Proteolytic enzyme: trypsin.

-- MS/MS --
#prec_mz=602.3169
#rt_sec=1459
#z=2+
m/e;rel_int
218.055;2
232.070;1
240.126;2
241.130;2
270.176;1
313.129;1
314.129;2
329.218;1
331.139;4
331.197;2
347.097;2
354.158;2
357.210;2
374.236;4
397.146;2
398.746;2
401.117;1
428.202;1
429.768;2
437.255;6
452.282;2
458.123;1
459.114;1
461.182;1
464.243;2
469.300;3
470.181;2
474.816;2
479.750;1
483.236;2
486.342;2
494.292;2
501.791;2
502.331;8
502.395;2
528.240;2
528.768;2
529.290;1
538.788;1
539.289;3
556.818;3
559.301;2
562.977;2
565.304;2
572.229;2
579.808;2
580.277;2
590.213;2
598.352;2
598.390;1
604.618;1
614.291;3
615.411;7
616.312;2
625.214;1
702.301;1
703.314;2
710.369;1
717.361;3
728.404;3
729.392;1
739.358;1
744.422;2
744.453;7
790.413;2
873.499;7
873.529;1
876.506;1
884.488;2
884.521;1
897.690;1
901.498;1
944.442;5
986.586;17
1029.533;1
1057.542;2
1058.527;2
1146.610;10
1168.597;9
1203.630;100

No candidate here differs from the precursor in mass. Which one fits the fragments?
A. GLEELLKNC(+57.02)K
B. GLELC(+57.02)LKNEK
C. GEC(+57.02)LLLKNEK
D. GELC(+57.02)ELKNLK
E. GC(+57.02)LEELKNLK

GC(+57.02)LEELKNLK, choice E. Matched b and y ions per candidate: 2 for A, 2 for B, 4 for C, 8 for D and 13 for E.

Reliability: 99%
Matched peaks:
| m/z | ion |
|---|---|
| 218.055 | b2 |
| 313.129 | b3-H2O |
| 331.139 | b3 |
| 357.210 | y3-NH3 |
| 374.236 | y3 |
| 437.255 | y7^2 |
| 502.331 | y4 |
| 565.304 | y9-NH3^2 |
| 598.390 | y5-NH3 |
| 615.411 | y5 |
| 702.301 | b6 |
| 744.453 | y6 |
| 873.499 | y7 |
| 944.442 | b8 |
| 986.586 | y8 |
| 1029.533 | a9 |
| 1057.542 | b9 |
| 1146.610 | y9 |
| 1203.630 | p |